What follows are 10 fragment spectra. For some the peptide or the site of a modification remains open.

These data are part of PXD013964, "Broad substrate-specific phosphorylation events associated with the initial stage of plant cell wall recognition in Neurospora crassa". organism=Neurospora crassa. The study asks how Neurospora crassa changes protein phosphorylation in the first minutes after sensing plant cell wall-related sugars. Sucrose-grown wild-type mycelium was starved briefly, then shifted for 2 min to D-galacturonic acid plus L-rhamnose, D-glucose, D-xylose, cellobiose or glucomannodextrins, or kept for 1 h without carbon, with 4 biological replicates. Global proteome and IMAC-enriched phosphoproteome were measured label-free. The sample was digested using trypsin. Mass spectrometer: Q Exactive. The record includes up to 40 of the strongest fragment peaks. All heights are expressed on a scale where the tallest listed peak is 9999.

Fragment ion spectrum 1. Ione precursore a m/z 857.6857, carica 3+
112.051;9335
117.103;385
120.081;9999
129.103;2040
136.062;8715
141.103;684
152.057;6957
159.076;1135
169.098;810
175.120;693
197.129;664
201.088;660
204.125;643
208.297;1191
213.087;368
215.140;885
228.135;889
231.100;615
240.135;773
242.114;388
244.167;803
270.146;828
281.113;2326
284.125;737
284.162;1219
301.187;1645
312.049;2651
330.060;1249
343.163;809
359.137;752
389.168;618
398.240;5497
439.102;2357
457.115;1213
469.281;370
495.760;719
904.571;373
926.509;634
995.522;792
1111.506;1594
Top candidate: VQDAEATETVSDADDTDS[Phospho]GNAPPGK selected as M+1
Estimated confidence: 40%
Could also be: VQDAEATETVSDADDT[Phospho]DSGNAPPGK selected as M+1, probability 15%
Positional isomers that this scan does not fully resolve.
What each peak is for the first candidate: 129.103 = y1-H2O | 228.135 = b2 | 284.162 = y3-NH3 | 301.187 = y3 | 343.163 = b3 | 398.240 = y4 | 469.281 = y5

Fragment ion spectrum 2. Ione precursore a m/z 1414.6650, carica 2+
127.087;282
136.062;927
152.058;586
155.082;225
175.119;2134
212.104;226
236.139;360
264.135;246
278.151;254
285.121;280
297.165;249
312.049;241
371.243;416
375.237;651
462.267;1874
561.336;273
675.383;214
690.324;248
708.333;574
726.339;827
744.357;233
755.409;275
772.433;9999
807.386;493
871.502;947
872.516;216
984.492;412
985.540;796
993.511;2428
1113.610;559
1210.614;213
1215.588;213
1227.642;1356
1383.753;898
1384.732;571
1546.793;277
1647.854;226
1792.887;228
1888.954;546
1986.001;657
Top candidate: ISGTGSGTT[Phospho]PPGSTYGVNQNVPNVSSLR selected as M+1
Estimated confidence: 35%
Could also be: ISGTGS[Phospho]GTTPPGSTYGVNQNVPNVSSLR selected as M+1, probability 20%; IS[Phospho]GTGSGTTPPGSTYGVNQNVPNVSSLR selected as M+1, probability 15%; ISGTGSGT[Phospho]TPPGSTYGVNQNVPNVSSLR selected as M+1, probability 15%
Positional isomers that this scan does not fully resolve.
What each peak is for the first candidate: 127.087 = int. PG-CO | 155.082 = int. PG | 175.119 = y1 | 212.104 = int. PN | 375.237 = y3 | 462.267 = y4 | 561.336 = y5 | 675.383 = y6 | 744.357 = b9-H3PO4 | 755.409 = y7-NH3 | 772.433 = y7 | 871.502 = y8 | 984.492 = y19-H2O 2+ | 985.540 = y9 | 993.511 = y19 2+ | 1113.610 = y10 | 1210.614 = y11-NH3 | 1227.642 = y11 | 1383.753 = y13 | 1546.793 = y14 | 1647.854 = y15 | 1888.954 = y18 | 1986.001 = y19

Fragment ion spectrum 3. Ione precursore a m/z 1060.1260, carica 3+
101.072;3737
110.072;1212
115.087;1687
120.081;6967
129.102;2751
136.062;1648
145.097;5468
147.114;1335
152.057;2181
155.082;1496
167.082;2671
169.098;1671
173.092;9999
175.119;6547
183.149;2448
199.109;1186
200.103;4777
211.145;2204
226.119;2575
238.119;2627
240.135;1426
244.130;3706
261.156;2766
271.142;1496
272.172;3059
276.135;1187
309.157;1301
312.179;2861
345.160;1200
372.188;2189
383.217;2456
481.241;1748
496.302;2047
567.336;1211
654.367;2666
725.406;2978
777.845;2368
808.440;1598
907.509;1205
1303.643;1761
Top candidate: TAAQFSVS[Phospho]PSTFQS[Phospho]PISSSSFM[Oxidation]ASALAHR selected as M+2
Estimated confidence: 10%
Could also be: TAAQFS[Phospho]VSPSTFQ[Deamidated]S[Phospho]PISSSSFM[Oxidation]ASALAHR selected as M+1, probability 5%; TAAQFSVS[Phospho]PSTFQSPISSSS[Phospho]FM[Oxidation]ASALAHR selected as M+2, probability 5%
What each peak is for the first candidate: 101.072 = Imm-Q | 110.072 = Imm-H | 120.081 = Imm-F | 145.097 = a2 | 155.082 = b2-H2O | 173.092 = b2 | 175.119 = y1 | 183.149 = int. PI-CO | 200.103 = int. AQ | 211.145 = int. PI | 226.119 = b3-H2O | 244.130 = b3 | 271.142 = int. AAQ | 276.135 = int. QF | 312.179 = y2 | 372.188 = b4 | 383.217 = y3 | 496.302 = y4 | 567.336 = y5 | 654.367 = y6 | 725.406 = y7 | 808.440 = y8-CH4SO | 1303.643 = y13-CH4SO

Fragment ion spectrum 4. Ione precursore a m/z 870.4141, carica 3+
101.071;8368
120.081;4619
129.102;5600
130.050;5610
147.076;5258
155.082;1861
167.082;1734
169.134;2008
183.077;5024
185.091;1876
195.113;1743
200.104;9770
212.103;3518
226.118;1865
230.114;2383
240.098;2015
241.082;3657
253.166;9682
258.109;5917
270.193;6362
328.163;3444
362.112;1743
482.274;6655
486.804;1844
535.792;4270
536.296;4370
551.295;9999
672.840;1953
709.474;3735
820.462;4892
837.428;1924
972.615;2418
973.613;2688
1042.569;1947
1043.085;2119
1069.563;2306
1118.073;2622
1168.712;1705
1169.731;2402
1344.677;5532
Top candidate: IRPDS[Phospho]PSTTQTPSSTRPVSEKEQ selected as M+1
Estimated confidence: 65%
Could also be: IRPDSPSTTQT[Phospho]PSSTRPVSEKEQ selected as M+1, probability 15%
Positional isomers that this scan does not fully resolve.
What each peak is for the first candidate: 101.071 = Imm-Q | 130.050 = y1-NH3 | 147.076 = y1 | 253.166 = b2-NH3 | 258.109 = y2-H2O | 270.193 = b2 | 482.274 = b4 | 551.295 = b5-H3PO4 | 672.840 = y12 2+ | 837.428 = precursor-H3PO4 3+ | 1118.073 = b21-H3PO4 2+ | 1344.677 = y12

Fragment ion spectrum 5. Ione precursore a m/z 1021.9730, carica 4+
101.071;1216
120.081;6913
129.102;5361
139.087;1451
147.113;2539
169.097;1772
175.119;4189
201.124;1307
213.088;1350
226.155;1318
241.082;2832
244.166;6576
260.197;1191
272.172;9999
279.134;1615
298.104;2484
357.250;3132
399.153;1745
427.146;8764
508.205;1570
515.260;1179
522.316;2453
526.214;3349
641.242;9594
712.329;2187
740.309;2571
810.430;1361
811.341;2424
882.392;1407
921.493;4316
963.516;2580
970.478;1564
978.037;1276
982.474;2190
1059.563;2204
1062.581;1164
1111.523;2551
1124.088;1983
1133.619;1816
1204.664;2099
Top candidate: AKQGTES[Phospho]PALATSSTPDKPASLAAGNEPSQEGDSSNPHIR selected as M+1
Estimated confidence: 35%
Could also be: AKQGT[Phospho]ESPALATSSTPDKPASLAAGNEPSQEGDSSNPHIR selected as M+1, probability 5%
Positional isomers that this scan does not fully resolve.
What each peak is for the first candidate: 101.071 = Imm-Q | 175.119 = y1 | 522.316 = y4 | 712.329 = y13 2+ | 810.430 = y7 | 982.474 = y9 | 1111.523 = y10

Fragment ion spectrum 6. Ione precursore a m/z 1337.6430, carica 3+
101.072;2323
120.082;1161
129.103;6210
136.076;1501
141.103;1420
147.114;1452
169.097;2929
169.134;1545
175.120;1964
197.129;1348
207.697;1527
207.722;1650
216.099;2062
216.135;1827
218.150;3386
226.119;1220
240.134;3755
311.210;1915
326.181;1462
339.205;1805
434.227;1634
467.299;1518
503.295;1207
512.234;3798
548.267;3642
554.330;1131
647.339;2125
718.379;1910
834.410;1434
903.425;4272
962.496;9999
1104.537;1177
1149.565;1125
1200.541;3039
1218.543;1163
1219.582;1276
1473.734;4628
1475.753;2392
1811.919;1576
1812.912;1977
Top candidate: TGQSATSNRPMS[Phospho]PASITSQSKPAAVPVEADPFAVNTDAK selected as M+2
Estimated confidence: 25%
Could also be: TGQSATSNRPMSPASITS[Phospho]QSKPAAVPVEADPFAVNTDAK selected as M+2, probability 20%; TGQSATSNRPMSPAS[Phospho]ITSQSKPAAVPVEADPFAVNTDAK selected as M+2, probability 15%; TGQSATSNRPMSPASITSQS[Phospho]KPAAVPVEADPFAVNTDAK selected as M+2, probability 15%
Positional isomers that this scan does not fully resolve.
What each peak is for the first candidate: 101.072 = Imm-Q | 120.082 = Imm-F | 129.103 = y1-H2O | 141.103 = int. PA-CO | 147.114 = y1 | 169.097 = int. PA | 169.134 = int. VP-CO | 197.129 = int. VP | 216.099 = int. QS | 216.135 = int. SK | 218.150 = y2 | 240.134 = int. PAA | 339.205 = int. PAAV | 434.227 = y4 | 512.234 = int. PVEAD | 548.267 = y5 | 647.339 = y6 | 718.379 = y7 | 903.425 = b9 | 962.496 = y9 | 1200.541 = b12-H3PO4 | 1473.734 = y14 | 1811.919 = y18 | 1812.912 = y36-H3PO4 2+

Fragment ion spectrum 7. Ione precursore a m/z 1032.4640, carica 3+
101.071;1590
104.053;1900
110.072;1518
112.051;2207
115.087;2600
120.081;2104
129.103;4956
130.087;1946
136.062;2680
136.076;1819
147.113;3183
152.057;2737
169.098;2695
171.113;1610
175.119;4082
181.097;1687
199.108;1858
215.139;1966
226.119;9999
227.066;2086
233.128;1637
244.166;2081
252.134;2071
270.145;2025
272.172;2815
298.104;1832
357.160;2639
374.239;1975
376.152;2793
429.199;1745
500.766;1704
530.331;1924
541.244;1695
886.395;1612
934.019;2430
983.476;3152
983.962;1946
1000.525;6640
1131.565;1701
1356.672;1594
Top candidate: LEDDGPTSAPTPATM[Oxidation]GT[Phospho]PQMPQMNGVQVK selected as M+1
Estimated confidence: 55%
Could also be: LEDDGPTSAPT[Phospho]PATM[Oxidation]GTPQMPQMNGVQVK selected as M+1, probability 20%; LEDDGPTSAPTPAT[Phospho]M[Oxidation]GTPQMPQMNGVQVK selected as M+1, probability 5%
Positional isomers that this scan does not fully resolve.
What each peak is for the first candidate: 101.071 = Imm-Q | 104.053 = Imm-M | 129.103 = y1-H2O | 130.087 = y1-NH3 | 147.113 = y1 | 215.139 = a2 | 252.134 = int. APT-H2O | 270.145 = int. APT | 357.160 = int. PQM | 374.239 = y3 | 500.766 = y9 2+ | 530.331 = y5 | 1000.525 = y9 | 1131.565 = y10 | 1356.672 = y12

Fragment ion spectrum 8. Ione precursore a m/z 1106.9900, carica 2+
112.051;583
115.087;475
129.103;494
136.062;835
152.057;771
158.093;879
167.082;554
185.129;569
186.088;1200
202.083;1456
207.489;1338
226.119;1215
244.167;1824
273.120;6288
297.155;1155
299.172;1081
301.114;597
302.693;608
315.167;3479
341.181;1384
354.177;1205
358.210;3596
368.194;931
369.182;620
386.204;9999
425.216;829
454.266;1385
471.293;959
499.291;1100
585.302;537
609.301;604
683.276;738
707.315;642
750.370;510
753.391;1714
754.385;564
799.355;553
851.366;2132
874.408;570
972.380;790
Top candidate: ISNAIPS[Phospho]PQQASSPAGSQS[Phospho]PK selected as M+1
Estimated confidence: 55%
Could also be: ISNAIPSPQQASS[Phospho]PAGSQS[Phospho]PK selected as M+1, probability 20%; ISNAIPS[Phospho]PQQASSPAGS[Phospho]QSPK selected as M+1, probability 10%; ISNAIPSPQQAS[Phospho]SPAGSQS[Phospho]PK selected as M+1, probability 5%
Positional isomers that this scan does not fully resolve.
What each peak is for the first candidate: 129.103 = y1-H2O | 158.093 = int. NA-CO | 185.129 = int. AI | 186.088 = int. NA | 202.083 = int. SN | 226.119 = int. PQ | 244.167 = y2 | 273.120 = int. SNA | 297.155 = b3-H2O | 299.172 = int. NAI | 315.167 = b3 | 354.177 = int. PQQ | 358.210 = a4 | 368.194 = b4-H2O | 369.182 = b4-NH3 | 386.204 = b4 | 425.216 = int. PQQA | 471.293 = a5 | 499.291 = b5 | 585.302 = y6-H3PO4 | 683.276 = y6 | 753.391 = y8-H3PO4 | 851.366 = y8

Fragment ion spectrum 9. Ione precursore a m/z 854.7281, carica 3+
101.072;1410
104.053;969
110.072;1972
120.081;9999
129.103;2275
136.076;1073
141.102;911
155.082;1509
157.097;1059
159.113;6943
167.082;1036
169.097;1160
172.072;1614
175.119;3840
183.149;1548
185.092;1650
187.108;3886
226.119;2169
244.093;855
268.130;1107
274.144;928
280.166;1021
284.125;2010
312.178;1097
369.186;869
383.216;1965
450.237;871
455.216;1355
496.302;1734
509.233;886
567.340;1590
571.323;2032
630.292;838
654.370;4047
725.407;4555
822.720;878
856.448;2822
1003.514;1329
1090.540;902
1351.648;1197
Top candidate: SVSPSTFQS[Phospho]PISSSSFMASALAHR
Estimated confidence: 65%
Could also be: SVSPS[Phospho]TFQSPISSSSFMASALAHR, probability 15%; SVSPST[Phospho]FQSPISSSSFMASALAHR, probability 5%; SVS[Phospho]PSTFQSPISSSSFMASALAHR, probability 5%
Positional isomers that this scan does not fully resolve.
What each peak is for the first candidate: 101.072 = Imm-Q | 104.053 = Imm-M | 110.072 = Imm-H | 120.081 = Imm-F | 157.097 = int. SP-CO | 159.113 = a2 | 167.082 = int. SP-H2O | 169.097 = b2-H2O | 175.119 = y1 | 185.092 = int. SP | 187.108 = b2 | 274.144 = b3 | 312.178 = y2 | 383.216 = y3 | 496.302 = y4 | 567.340 = y5 | 654.370 = y6 | 725.407 = y7 | 856.448 = y8 | 1003.514 = y9 | 1090.540 = y10 | 1351.648 = y13

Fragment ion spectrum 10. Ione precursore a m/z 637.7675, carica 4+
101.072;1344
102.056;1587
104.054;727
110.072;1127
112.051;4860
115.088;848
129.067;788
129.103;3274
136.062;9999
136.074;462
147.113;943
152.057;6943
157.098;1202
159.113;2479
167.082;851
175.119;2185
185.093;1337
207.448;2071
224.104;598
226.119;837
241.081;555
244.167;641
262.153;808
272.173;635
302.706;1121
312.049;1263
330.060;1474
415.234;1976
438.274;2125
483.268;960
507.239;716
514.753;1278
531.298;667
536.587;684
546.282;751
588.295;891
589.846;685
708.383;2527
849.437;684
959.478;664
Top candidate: none found